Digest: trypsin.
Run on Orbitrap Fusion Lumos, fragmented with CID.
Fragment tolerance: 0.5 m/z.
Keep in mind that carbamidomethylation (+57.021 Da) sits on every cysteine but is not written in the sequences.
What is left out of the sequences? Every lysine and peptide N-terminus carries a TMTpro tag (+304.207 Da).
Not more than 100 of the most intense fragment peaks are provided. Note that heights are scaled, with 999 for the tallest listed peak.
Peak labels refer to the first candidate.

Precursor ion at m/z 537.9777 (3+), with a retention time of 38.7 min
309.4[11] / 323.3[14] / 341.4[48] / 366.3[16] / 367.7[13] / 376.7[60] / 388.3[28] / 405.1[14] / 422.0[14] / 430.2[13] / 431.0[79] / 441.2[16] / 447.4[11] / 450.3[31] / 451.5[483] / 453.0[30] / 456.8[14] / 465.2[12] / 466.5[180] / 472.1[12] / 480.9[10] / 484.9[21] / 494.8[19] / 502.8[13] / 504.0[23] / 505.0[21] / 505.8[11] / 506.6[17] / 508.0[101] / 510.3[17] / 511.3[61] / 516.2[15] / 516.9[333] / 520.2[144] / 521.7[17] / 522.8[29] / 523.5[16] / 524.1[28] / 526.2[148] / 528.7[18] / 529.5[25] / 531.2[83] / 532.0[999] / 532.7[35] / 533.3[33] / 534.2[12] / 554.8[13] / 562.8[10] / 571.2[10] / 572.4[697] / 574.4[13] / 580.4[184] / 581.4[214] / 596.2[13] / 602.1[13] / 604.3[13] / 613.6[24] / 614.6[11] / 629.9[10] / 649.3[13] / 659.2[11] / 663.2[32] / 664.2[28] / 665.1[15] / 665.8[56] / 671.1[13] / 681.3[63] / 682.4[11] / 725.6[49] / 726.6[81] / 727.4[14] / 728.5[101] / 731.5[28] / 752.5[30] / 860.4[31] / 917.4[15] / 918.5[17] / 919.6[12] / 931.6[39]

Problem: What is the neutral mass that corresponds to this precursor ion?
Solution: 1610.911 Da, calculated as (m/z − 1.00728) × 3.

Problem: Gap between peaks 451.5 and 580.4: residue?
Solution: The gap is 128.9, which matches glutamate (E), residue mass 129.0.

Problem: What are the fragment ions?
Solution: 532.0 is parent-H2O^3+; 572.4 is b8-H2O^2+; 451.5 is y1; 516.9 is b7^2+; 581.4 is b8^2+ or y8-H2O^2+; 580.4 is y2; 466.5 is b6^2+; 508.0 is b7-H2O^2+; 431.0 is b5^2+; 681.3 is y3; 341.4 is y3^2+; 931.6 is b6; 860.4 is b5; 752.5 is y4; 731.5 is b4; 682.4 is y3 M+1

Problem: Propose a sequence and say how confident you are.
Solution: QANLEATEK
Est. probability: 0.99
Alternative assignments: nothing close

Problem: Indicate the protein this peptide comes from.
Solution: Golgin subfamily B member 1 (GOLGB1, Q14789), residues 1770 to 1778.

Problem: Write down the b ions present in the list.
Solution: b4, b5, b6 and b7.

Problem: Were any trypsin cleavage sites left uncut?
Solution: It has none.